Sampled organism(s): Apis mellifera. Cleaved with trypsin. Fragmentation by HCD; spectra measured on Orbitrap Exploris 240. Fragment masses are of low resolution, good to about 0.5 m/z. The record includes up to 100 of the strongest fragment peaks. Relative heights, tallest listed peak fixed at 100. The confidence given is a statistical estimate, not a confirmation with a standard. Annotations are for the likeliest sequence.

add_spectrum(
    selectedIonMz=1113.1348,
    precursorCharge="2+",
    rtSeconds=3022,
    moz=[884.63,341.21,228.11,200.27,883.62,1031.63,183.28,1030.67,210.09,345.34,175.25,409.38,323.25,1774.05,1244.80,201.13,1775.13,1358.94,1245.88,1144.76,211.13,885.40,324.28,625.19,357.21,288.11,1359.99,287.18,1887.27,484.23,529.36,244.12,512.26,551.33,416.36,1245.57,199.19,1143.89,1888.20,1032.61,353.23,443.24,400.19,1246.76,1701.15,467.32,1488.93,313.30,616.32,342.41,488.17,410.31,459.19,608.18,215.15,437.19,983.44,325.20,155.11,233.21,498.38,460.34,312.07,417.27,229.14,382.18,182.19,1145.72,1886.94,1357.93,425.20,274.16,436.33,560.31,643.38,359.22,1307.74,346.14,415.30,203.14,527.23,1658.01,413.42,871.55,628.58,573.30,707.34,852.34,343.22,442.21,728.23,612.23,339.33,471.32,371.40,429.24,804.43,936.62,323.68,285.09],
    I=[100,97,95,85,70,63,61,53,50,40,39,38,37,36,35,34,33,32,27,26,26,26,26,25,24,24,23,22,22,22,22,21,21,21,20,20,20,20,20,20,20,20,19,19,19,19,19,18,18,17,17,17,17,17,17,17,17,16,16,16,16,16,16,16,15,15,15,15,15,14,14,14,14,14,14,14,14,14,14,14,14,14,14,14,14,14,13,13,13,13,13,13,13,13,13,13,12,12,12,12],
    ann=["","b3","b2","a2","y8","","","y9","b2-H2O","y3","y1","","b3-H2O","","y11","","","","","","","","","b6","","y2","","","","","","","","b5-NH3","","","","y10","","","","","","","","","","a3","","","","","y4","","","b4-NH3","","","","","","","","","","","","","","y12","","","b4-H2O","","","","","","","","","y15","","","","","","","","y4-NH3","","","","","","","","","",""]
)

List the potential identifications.
1) QVLINGNELTIFPTLINGIR	confident

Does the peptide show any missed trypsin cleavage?
There are none.

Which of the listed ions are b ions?
b2, b3 and b6.